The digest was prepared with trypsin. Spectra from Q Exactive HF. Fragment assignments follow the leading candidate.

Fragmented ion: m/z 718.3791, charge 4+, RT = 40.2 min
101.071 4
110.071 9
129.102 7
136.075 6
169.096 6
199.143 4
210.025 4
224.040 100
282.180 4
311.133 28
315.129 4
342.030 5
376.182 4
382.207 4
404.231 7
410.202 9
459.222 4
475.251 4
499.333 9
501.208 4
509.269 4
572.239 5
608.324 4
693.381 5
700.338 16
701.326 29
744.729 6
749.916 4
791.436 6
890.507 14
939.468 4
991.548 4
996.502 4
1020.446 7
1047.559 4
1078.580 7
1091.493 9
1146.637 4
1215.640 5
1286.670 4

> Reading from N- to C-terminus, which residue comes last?
Lysine [K].

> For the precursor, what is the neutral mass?
2869.487 Da. Working: subtract the proton mass 1.00728 from the m/z, then multiply by 4.

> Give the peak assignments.
- y4, 499.333
- y6, 791.436
- y7, 890.507
- y8, 991.548
- y9, 1078.580
- y10, 1215.640
- y10^2, 608.324
- y11, 1286.670
- y12^2, 693.381
- y13^2, 749.916
- y19^2, 1047.559
- b3, 311.133
- b4, 410.202
- b5, 509.269
- b9, 1020.446
- b10, 1091.493
- y1-H2O, 129.102
- a4, 382.207
- internal-PAL, 282.180
- internal-DQA, 315.129
- immonium Q, 101.071
- immonium H, 110.071
- immonium Y, 136.075

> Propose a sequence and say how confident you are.
1. [-17.0265]-QAQVVMHDQAPALIVAHSTVYEPVRK | 99%

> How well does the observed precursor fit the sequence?
Calc. m/z 718.3800, error -1.2 ppm.

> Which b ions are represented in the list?
b3, b4, b5, b9 and b10.

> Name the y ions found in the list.
y4, y6, y7, y8, y9, y10, y11, y12, y13 and y19.